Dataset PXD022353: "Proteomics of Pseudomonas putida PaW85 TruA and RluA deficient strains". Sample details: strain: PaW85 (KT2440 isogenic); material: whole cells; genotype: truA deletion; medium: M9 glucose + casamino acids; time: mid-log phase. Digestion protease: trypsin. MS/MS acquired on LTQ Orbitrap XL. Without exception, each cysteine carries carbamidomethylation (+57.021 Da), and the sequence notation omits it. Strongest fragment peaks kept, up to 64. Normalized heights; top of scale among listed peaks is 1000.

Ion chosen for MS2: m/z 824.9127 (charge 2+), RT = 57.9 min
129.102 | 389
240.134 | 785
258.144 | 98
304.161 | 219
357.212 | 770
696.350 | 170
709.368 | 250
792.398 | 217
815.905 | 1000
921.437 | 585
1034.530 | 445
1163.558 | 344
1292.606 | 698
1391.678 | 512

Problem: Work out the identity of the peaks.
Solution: y1-H2O 129.102; b2-H2O 240.134; b2 258.144; b3 357.212; y11++ 696.350; y6 792.398; p-H2O++ 815.905; y7 921.437; y8 1034.530; y9 1163.558; y10 1292.606; y11 1391.678

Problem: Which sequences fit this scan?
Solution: EKVEEIETEQMRK
ID confidence: very strong, 99%

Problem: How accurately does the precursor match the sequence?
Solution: A theoretical m/z of 824.9142 puts the error at -1.8 ppm.

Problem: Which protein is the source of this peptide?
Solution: Recombination-associated protein RdgC (rdgC, Q88M72), residues 86 to 98.